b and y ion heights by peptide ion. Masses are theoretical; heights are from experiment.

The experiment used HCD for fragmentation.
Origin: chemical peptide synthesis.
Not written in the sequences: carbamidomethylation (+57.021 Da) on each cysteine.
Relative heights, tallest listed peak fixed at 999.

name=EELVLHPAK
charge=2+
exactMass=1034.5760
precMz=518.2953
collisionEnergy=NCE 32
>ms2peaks
* 147.113 999 y1
* 218.150 237 y2
* 259.092 608 b2
* 283.176 58 y5 2+
* 315.203 875 y3
* 332.711 37 y6 2+
* 372.177 276 b3
* 445.243 8 b8 2+
* 452.262 178 y4
* 565.346 502 y5
* 664.414 533 y6
* 721.388 45 b6
* 777.498 350 y7
* 818.441 19 b7

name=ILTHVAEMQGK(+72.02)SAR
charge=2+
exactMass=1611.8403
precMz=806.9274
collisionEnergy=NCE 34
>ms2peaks
* 175.119 171 y1
* 227.175 65 b2
* 246.156 242 y2
* 328.223 20 b3
* 333.188 47 y3
* 425.216 193 y7 2+
* 465.282 139 b4
* 533.304 20 y4
* 564.350 92 b5
* 590.326 93 y5
* 635.388 25 b6
* 643.320 145 y11 2+
* 693.843 72 y12 2+
* 718.384 86 y6
* 750.385 19 y13 2+
* 849.425 609 y7
* 895.471 15 b8
* 978.467 220 y8
* 1023.529 19 b9
* 1049.504 999 y9
* 1080.551 10 b10
* 1148.573 506 y10
* 1285.632 114 y11
* 1386.679 90 y12

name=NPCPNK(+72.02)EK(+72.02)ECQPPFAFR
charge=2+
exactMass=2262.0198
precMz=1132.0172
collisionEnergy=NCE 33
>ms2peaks
* 175.119 139 y1
* 212.103 138 b2
* 322.187 102 y2
* 393.224 127 y3
* 540.293 29 y4
* 637.346 188 y5
* 734.398 999 y6
* 862.457 134 y7
* 1074.996 16 y16 2+
* 1529.636 13 b11
* 1626.689 14 b12

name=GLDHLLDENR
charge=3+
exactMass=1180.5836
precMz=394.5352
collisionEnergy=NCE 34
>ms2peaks
* 171.113 90 b2
* 175.119 999 y1
* 212.103 41 b4 2+
* 289.162 516 y2
* 418.204 514 y3
* 423.199 142 b4
* 506.246 73 y8 2+
* 533.231 575 y4
* 536.283 94 b5
* 646.315 555 y5
* 759.400 555 y6

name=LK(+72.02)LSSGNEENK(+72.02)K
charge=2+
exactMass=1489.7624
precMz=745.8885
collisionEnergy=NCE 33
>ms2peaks
* 147.113 213 y1
* 314.207 999 b2
* 347.229 135 y2
* 427.292 194 b3
* 461.272 189 y3
* 590.314 126 y4
* 719.357 61 y5
* 833.400 40 y6
* 890.421 164 y7
* 901.463 61 b8
* 977.453 284 y8
* 1064.485 741 y9
* 1177.570 913 y10

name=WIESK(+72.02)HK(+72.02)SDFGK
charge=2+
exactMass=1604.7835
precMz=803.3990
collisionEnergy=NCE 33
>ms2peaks
* 147.113 355 y1
* 204.134 543 y2
* 300.171 355 b2
* 351.203 999 y3
* 466.230 186 y4
* 553.262 377 y5
* 589.296 265 y9 2+
* 653.817 142 y10 2+
* 710.359 213 y11 2+
* 753.378 487 y6
* 853.420 116 b6
* 890.437 637 y7
* 1053.536 137 b7
* 1090.553 132 y8
* 1177.585 333 y9
* 1255.595 307 b9
* 1306.627 875 y10
* 1419.711 191 y11

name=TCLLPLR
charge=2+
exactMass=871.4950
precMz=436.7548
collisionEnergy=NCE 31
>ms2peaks
* 175.119 241 y1
* 249.674 10 y4 2+
* 262.086 358 b2
* 288.203 33 y2
* 306.216 1 y5 2+
* 375.170 100 b3
* 385.256 931 y3
* 488.254 8 b4
* 498.340 999 y4
* 611.424 290 y5